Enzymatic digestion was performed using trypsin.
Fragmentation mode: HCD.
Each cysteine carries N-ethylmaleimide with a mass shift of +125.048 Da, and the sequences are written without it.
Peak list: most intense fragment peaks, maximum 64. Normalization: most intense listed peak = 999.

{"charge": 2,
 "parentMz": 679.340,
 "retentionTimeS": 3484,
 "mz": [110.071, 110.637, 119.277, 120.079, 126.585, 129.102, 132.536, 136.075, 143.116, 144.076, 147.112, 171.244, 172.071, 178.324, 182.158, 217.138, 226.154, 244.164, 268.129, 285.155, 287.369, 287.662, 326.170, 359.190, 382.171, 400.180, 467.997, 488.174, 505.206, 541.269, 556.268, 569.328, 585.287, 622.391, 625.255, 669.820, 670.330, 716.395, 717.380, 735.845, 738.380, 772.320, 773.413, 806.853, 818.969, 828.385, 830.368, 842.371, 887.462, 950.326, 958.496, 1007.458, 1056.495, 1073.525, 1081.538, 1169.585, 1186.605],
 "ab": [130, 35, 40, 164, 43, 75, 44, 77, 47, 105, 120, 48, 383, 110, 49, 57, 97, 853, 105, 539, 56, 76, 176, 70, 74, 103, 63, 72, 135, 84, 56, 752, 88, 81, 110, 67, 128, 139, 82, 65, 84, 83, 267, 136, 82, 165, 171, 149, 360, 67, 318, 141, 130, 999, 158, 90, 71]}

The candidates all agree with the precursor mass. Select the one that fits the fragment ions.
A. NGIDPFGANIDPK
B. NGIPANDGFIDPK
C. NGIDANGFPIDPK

C

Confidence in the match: confident, 99%
Assignments: 1073.525 -> y(10), 244.164 -> y(2), 569.328 -> y(5), 285.155 -> b(3), 172.071 -> b(2), 887.462 -> y(8), 958.496 -> y(9), 773.413 -> y(7), 326.170 -> int. PID, 120.079 -> immonium F, 716.395 -> y(6), 1056.495 -> y(10)-NH3, 670.330 -> p-H2O(2+), 147.112 -> y(1), 625.255 -> b(7)-NH3, 144.076 -> a(2), 268.129 -> b(3)-NH3, 400.180 -> b(4), 226.154 -> y(2)-H2O, 1169.585 -> y(11)-NH3, 585.287 -> y(11)-NH3(2+), 772.320 -> b(8)-NH3, 129.102 -> y(1)-H2O, 382.171 -> b(4)-H2O, 1186.605 -> y(11), 359.190 -> y(3)